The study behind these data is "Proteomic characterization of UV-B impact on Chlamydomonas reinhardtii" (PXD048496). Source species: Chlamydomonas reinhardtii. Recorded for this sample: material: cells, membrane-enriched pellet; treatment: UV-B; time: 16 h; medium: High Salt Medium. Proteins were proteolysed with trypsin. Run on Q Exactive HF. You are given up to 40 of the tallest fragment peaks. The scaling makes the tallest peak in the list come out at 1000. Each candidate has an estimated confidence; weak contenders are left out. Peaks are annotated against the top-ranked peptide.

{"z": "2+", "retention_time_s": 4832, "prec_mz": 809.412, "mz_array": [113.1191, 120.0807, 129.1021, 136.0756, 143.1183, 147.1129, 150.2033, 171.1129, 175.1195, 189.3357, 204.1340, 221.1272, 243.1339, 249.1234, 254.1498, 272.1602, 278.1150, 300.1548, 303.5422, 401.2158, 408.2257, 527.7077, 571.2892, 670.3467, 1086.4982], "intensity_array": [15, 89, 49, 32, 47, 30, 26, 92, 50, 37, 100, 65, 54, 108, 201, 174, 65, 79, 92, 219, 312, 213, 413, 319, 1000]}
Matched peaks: y10 1086.4982; y5 571.2892; y6 670.3467; y4 408.2257; b4-H2O 401.2158; b3-H2O 254.1498; b3 272.1602; internal TF 249.1234; y2 204.1340; b2 171.1129; immonium F 120.0807; internal AEV 300.1548; internal TF-CO 221.1272; y1-H2O 129.1021; a2 143.1183; immonium Y 136.0756; y1 147.1129
Candidates:
  GLTFIDTAEVYGFGK (high, 99%)
Formula: C76H112N16O23
Calculated monoisotopic mass: 1616.8086 Da
Intensity explained: 86%
Bonds covered: 8 of 14
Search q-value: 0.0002
Organism: Chlamydomonas reinhardtii
Order not shown by the fragments: G1-L2, F4-I5, D6-E9, G12-F13